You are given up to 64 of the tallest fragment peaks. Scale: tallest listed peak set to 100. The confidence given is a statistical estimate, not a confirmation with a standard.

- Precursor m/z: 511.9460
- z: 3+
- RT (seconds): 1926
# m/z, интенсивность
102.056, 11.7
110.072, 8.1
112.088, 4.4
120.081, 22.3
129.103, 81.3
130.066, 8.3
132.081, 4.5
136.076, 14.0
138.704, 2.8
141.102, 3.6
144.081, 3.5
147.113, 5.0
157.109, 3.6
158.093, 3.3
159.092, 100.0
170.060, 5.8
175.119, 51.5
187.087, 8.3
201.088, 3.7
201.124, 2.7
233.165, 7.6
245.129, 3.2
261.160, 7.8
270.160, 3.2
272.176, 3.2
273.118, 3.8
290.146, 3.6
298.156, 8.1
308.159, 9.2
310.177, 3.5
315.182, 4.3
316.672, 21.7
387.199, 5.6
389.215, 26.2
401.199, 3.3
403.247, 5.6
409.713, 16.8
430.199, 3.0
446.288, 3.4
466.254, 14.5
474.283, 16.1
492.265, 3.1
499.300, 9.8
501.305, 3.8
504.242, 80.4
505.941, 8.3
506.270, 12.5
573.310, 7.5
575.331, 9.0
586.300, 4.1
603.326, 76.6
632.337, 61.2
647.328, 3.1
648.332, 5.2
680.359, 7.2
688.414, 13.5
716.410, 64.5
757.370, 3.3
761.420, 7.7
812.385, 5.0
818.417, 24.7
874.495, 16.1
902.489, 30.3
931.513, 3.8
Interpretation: RFVAELWKDVDR
Estimated probability: 0.99
Other possibilities: none in contention
Mods: none | Calculated mass: 1532.8100 Da | Error: +4.0 ppm | Neutral mass: 1532.816 Da | Order not shown by the fragments: R1-V3
Identified fragments:
- imm(E), 102.06
- imm(R-NH3), 112.09
- imm(F), 120.08
- b2-NH3^2, 144.08
- y1-H2O, 157.11
- y1-NH3, 158.09
- imm(W), 159.09
- y1, 175.12
- int. AE, 201.09
- y2-NH3, 273.12
- y2, 290.15
- y5-NH3^2, 308.16
- int. WK, 315.18
- y5^2, 316.67
- y3, 389.22
- y6-NH3^2, 401.20
- b3, 403.25
- y6^2, 409.71
- a4, 446.29
- y7^2, 466.25
- b4, 474.28
- y4, 504.24
- precursor-H2O^3, 505.94
- precursor-NH3^3, 506.27
- b9^2, 573.31
- a5, 575.33
- b5-NH3, 586.30
- b5, 603.33
- y5, 632.34
- b11^2, 680.36
- a6, 688.41
- b6, 716.41
- y6, 818.42
- a7, 874.50
- b7, 902.49

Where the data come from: The origin of the sample is Homo sapiens. Sample details: strain: HUVEC; material: endothelial cell lysate immunoprecipitate; treatment: VEGF; time: 60 min; method: nanoLC-MS/MS Q Exactive, label-free DDA. Fragmentation technique: HCD.